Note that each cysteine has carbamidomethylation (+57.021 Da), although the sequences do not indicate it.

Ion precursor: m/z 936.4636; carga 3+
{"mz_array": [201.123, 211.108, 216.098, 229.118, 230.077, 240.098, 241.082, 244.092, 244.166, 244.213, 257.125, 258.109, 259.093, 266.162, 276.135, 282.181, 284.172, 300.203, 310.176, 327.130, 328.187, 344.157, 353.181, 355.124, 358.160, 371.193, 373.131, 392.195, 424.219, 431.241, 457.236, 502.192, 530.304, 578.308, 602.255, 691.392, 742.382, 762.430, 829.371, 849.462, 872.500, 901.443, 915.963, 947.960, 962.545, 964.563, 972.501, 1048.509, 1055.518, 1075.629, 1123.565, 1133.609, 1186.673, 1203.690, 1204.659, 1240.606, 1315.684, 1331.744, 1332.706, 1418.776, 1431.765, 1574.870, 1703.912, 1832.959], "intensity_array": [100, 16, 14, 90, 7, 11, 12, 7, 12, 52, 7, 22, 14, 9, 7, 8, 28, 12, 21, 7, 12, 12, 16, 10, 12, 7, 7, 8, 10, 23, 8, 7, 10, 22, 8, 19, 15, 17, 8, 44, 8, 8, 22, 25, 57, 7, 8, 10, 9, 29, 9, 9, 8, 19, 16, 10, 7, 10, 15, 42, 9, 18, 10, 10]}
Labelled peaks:
a2 201.123
b2-H2O 211.108
int. SQ 216.098
b2 229.118
int. EE-H2O 241.082
int. EN 244.092
int. QQ 257.125
int. EE 259.093
y2-H2O 266.162
int. FQ 276.135
y2 284.172
b3-H2O 310.176
b3 328.187
int. SQQ 344.157
int. VEE 358.160
y3 431.241
y4 578.308
y5 691.392
y6 762.430
b7-H2O 829.371
y7 849.462
y8 962.545
y17-NH3 2+ 972.501
y9 1075.629
y10-NH3 1186.673
y10 1203.690
y21 2+ 1240.606
y11 1331.744
y12 1418.776
y14 1574.870
y15 1703.912
y16 1832.959
Candidate sequences:
* EVVEENFQEEGVSQQILSALFFHK 0.90
Chemical formula: C127H191N31O41
Mass error: -4.4 ppm
Bond coverage: 16 of 23
Protein: Ras GTPase-activating protein, putative (EHI_182780, C4LV59)
Neutral mass: 2806.369 Da
Likely interfering peptide: EQLAVQAFADALCVIPK, 2+, precursor 937.00. Ions: y2 244.166, b2 258.109, b3 371.193, y10 1133.609, y12 1332.706, y13 1431.765

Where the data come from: The biological source of the sample is Entamoeba histolytica HM-1:IMSS. The sample: strain: HM-1:IMSS; material: trophozoites; genotype: empty vector (pEhEx-HA mock); treatment: DSP crosslinking; medium: BIS medium; extract: anti-HA co-immunoprecipitation eluate. The protease here was trypsin. Data acquired on Orbitrap Fusion Lumos.